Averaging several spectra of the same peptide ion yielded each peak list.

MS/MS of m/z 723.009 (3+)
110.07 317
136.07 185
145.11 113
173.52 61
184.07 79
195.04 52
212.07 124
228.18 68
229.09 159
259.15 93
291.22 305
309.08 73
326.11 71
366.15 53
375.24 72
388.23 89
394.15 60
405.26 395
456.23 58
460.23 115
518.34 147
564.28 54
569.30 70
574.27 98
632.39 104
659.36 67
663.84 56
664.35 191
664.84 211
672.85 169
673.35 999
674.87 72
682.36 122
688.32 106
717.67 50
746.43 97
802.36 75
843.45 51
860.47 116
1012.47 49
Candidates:
1. (itraq4)-NSNNNNNNNYNNNINK(itraq4) 99%
Monoisotopic mass: 2166.0042 Da; Backbone bonds with an ion: 12 of 15; Stretches of unproven order: S2-N3, N9-Y10
Marked peaks:
136.07: imm Y
145.11: cleaved tag
259.15: b1
291.22: y1
388.23: y2-NH3
405.26: y2
456.23: int. NNNI
460.23: b3
518.34: y3
569.30: y8²⁺
574.27: b4
632.39: y4
688.32: b5
746.43: y5
802.36: b6
843.45: y6-NH3
860.47: y6

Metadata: The sample originates from Plasmodium falciparum. Fragmentation type: HCD.